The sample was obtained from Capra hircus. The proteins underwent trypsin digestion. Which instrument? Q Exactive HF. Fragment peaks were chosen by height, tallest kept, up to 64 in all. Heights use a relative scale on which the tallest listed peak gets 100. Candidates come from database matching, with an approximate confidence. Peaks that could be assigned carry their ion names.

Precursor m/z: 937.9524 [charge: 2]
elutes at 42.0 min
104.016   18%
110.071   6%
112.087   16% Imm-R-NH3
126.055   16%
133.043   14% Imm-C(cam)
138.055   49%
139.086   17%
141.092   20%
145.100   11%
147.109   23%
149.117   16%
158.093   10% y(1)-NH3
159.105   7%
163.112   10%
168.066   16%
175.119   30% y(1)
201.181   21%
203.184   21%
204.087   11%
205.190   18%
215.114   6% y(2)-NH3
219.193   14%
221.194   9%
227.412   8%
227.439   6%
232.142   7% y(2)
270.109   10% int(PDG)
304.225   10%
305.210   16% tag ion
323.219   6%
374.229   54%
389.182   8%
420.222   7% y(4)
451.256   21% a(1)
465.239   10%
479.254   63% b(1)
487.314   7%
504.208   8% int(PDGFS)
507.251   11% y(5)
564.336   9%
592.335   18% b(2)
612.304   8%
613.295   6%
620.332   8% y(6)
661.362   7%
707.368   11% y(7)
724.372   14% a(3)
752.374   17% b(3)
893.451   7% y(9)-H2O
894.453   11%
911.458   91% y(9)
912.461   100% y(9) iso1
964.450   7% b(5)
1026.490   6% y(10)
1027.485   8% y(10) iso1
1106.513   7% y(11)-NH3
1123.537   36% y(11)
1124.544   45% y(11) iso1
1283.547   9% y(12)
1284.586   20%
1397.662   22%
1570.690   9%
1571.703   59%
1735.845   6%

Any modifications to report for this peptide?
Reportable modification: yes; an iTRAQ 8-plex tag on the N-terminus, propionamide on C1 and carbamidomethylation on C3.

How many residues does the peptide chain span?
A total of 14 residues.

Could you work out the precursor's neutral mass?
1873.890 Da, from (m/z − 1.00728) × 2.

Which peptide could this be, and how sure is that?
[iTRAQ8plex]-C[Propionamide]LC[Carbamidomethyl]PDGFSLSSTGR
Confidence in the match: fairly confident, 90%
Close rivals: -

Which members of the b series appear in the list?
b1, b2, b3 and b5.

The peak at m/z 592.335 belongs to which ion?
The ion b(2) gives the peak at m/z 592.335; it corresponds to the first 2 residues (CL), charge 1+.

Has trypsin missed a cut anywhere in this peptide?
None.